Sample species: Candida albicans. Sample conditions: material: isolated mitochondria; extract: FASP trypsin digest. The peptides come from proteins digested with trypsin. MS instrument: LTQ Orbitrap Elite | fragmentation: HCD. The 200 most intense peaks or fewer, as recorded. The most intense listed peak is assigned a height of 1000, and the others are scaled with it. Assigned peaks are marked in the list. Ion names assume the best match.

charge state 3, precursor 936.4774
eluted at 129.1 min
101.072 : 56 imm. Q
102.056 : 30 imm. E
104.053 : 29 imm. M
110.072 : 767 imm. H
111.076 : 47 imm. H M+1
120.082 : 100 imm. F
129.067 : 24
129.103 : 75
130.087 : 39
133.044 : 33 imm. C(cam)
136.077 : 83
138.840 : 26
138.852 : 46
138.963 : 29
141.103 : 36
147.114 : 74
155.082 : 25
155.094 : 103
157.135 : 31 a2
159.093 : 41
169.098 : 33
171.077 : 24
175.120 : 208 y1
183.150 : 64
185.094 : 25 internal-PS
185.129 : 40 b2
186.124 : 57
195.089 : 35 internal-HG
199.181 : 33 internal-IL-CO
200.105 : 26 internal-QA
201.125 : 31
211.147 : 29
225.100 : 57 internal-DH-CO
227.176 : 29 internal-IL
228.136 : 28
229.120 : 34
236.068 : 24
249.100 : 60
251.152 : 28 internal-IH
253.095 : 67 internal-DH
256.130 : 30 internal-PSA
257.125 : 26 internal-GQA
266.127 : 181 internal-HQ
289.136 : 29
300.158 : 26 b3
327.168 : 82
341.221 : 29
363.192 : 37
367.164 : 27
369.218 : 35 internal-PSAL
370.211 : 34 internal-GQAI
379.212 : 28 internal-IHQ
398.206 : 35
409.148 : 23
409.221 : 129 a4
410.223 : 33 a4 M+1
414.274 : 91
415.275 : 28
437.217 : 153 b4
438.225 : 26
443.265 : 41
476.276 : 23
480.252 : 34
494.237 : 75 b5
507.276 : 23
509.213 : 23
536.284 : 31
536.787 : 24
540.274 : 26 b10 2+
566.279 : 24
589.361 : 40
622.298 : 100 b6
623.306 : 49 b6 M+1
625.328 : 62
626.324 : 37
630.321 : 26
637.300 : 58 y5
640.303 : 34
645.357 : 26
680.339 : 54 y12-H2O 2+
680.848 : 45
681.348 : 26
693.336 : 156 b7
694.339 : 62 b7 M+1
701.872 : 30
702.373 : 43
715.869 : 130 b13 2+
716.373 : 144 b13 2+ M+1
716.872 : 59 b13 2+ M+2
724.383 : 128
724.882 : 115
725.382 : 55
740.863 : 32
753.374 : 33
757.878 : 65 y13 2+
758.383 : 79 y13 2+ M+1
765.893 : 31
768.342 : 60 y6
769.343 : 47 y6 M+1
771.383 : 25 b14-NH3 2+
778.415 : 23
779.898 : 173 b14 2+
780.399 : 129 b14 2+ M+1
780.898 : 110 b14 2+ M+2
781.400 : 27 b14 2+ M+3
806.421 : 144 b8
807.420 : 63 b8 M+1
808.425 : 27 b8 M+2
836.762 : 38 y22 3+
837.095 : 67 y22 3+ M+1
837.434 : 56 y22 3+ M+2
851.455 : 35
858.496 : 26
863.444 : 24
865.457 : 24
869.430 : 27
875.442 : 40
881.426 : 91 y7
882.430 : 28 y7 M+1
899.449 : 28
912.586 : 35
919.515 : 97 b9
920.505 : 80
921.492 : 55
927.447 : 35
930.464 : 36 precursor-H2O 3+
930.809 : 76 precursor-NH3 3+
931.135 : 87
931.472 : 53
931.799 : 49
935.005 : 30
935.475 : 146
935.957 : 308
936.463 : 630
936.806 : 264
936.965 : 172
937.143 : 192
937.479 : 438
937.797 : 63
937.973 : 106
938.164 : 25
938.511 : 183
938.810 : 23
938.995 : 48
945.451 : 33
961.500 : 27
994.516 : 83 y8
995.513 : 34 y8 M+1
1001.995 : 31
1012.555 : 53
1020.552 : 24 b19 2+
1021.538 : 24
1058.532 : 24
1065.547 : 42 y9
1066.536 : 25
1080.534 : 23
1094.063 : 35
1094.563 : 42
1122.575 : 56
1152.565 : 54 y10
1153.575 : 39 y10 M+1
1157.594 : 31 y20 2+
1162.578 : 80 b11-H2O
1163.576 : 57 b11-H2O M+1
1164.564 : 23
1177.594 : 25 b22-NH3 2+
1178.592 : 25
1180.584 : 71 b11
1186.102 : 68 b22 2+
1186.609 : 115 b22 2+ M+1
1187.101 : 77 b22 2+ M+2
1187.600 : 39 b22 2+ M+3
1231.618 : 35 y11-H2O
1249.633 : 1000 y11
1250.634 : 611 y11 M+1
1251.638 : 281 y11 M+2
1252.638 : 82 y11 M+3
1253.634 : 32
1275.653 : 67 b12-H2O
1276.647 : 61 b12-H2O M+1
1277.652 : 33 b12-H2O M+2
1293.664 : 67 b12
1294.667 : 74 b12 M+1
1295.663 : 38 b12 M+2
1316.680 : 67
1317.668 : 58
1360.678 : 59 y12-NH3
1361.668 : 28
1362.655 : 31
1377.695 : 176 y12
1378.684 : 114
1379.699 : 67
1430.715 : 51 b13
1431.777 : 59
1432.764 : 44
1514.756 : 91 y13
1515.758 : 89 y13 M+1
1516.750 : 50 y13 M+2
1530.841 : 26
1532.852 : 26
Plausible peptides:
1. LADHGQAILC(cam)TIHQPSALIMAEFDR - 99%
Modified residues: carbamidomethylation on C10; Formula: C122H195N35O37S2; Precursor mass error: +7.4 ppm; Protein's organism: Candida albicans